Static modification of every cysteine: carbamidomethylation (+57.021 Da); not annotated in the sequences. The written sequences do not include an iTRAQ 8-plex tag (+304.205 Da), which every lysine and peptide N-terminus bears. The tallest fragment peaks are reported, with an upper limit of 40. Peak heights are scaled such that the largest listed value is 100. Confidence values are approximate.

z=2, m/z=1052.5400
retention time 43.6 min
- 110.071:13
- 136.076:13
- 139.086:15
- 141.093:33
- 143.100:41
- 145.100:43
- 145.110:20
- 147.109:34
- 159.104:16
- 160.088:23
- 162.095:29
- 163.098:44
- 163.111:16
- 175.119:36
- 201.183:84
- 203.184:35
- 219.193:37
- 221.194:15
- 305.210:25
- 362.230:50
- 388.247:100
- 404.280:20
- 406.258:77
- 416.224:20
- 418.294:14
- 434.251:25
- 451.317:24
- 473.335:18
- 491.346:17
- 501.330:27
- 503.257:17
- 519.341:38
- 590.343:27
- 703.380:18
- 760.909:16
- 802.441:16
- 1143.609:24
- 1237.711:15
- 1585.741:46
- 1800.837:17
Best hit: TIPDDDNQVVSLSPGSR
Confidence: 99%
Calculated monoisotopic mass: 2103.0751 Da | Intensity explained: 29% | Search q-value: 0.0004 | From protein: Laminin subunit beta-1 (LAMB1, P07942) | Protein positions: 646-662 | Protein's organism: Homo sapiens | Cleavage: one end was not made by the enzyme | Residues the ladder does not order: P3-D6, N7-V9, V10-L12, P14-S16
What each peak is: 175.12 (y_1+), 416.22 (y_4+), 503.26 (y_5+), 802.44 (y_8+), 1143.61 (y_11+), 1585.74 (y_15+), 406.26 (b_1+), 519.34 (b_2+), 501.33 (b_2-H2O+), 491.35 (a_2+), 305.21 (whole tag)

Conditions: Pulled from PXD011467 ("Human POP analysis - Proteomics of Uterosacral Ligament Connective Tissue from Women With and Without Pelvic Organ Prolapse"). In terms of species, the sample is from Homo sapiens. Conditions of this sample: material: uterosacral ligament connective tissue. The enzyme used for digestion was trypsin. Recorded on Q Exactive.